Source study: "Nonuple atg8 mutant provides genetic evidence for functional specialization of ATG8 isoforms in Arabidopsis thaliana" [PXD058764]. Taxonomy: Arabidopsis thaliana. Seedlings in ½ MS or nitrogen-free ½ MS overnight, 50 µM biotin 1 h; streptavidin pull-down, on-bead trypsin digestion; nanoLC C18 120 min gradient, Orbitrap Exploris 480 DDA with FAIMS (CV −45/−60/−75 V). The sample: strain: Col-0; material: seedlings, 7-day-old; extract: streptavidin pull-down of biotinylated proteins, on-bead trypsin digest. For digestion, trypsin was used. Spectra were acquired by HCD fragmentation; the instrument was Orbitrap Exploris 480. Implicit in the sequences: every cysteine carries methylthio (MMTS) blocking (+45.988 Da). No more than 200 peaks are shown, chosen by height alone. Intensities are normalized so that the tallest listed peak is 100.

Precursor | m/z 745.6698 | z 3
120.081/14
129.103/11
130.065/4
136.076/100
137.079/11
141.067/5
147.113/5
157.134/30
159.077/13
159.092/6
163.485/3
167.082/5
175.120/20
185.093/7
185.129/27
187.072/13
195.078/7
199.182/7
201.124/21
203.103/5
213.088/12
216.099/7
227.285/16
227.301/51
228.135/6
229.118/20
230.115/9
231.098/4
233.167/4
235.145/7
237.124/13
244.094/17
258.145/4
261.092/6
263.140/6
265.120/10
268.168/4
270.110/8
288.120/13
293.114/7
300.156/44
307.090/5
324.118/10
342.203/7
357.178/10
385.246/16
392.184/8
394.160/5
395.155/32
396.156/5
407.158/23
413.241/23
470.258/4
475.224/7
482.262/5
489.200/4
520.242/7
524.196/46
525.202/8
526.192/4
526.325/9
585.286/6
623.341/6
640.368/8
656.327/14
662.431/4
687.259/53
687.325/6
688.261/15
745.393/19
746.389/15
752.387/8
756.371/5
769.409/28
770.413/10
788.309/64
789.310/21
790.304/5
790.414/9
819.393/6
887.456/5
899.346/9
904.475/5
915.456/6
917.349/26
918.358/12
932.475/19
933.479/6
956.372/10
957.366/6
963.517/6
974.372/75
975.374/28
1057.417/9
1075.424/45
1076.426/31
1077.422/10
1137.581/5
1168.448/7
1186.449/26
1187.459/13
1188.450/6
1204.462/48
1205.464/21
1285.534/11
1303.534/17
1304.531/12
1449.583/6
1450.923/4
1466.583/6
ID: IADILNEYVETGETYEACR [99%]
Calculated mass: 2233.9871 Da
Precursor error: +0.2 ppm
Intensity explained: 80%
Bond coverage: 17 of 18
Labelled peaks: y1+ 175.120, y2+ 324.118, y3+ 395.155, y4+ 524.196, y5+ 687.259, y6+ 788.309, y7+ 917.349, y8+ 974.372, y9+ 1075.424, y10+ 1204.462, y11+ 1303.534, y12+ 1466.583, b2+ 185.129, b3+ 300.156, b4+ 413.241, b5+ 526.325, b6+ 640.368, b7+ 769.409, b8+ 932.475, y2-NH3+ 307.090, y7-H2O+ 899.346, y8-H2O+ 956.372, y9-H2O+ 1057.417, y10-H2O+ 1186.449, y11-H2O+ 1285.534, y12-NH3+ 1449.583, b6-NH3+ 623.341, b7-NH3+ 752.387, b8-NH3+ 915.456, a2+ 157.134, a4+ 385.246, a8+ 904.475, int. TG-H2O 141.067, int. TG 159.077, int. AD 187.072, int. DI-CO 201.124, int. ET-CO 203.103, int. ET-H2O 213.088, int. NE-CO 216.099, int. LN 228.135, int. DI 229.118, int. ET 231.098, int. YV-CO 235.145, int. TY-CO 237.124, int. NE 244.094, int. YV 263.140, int. TY 265.120, int. ETG-H2O 270.110, int. ETG 288.120, int. EY 293.114, int. DIL 342.203, int. LNE 357.178, int. EYV 392.184, int. ETY 394.160, int. NEY 407.158, int. LNEY 520.242, immonium Y 136.076, immonium Y M+1 137.079, y3+ M+1 396.156, y4+ M+1 525.202, y5+ M+1 688.261, b7+ M+1 770.413, y6+ M+1 789.310, y7+ M+1 918.358, b8+ M+1 933.479, y8+ M+1 975.374, y9+ M+1 1076.426, y9+ M+2 1077.422, y10-H2O+ M+1 1187.459, y10+ M+1 1205.464, y11+ M+1 1304.531